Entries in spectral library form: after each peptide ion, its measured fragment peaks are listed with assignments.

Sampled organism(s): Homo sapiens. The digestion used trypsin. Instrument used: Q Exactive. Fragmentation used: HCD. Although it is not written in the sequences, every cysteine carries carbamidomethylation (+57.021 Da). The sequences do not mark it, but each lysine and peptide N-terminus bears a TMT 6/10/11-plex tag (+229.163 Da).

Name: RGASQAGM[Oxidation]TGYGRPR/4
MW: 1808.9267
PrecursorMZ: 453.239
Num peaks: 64
136.076 30 Y immonium
175.119 21 y1
179.642 4
193.097 5
208.153 4
222.151 3 b2^2+
230.170 3 whole tag
234.480 3
248.180 8
255.145 8 y2-NH3
272.171 22 y2
278.674 4
287.187 10
301.185 4 b4^2+
309.697 5
316.168 5 y5-NH3^2+
342.211 3
351.216 31
351.532 4
353.193 35 y6^2+
365.214 27 b5^2+
376.276 4
386.734 12
400.732 14 b6^2+
403.717 17 y7^2+
415.245 4
421.240 27
426.266 9 b2-NH3
426.484 10
429.243 48 b7^2+
432.985 4
437.239 100 precursor-CH4SO^4+
437.490 91 precursor-CH4SO^4+ 13C
443.274 3
445.236 5
449.482 13
456.765 5
468.267 30 y4-NH3
469.307 8
470.762 13
473.746 27
485.295 4 y4
497.303 12 b3-NH3
509.264 20
529.943 3
530.276 3
530.607 4
530.951 3
531.277 4
540.791 5
549.796 8
564.782 9
573.295 10
584.340 8 b4-NH3
601.364 3 b4
631.331 10 y5-NH3
647.476 3
680.836 5
688.354 24 y6-NH3
784.952 3
789.397 4 y7-NH3
1266.252 3
1535.485 3
1685.967 3
Match confidence: confident, 99%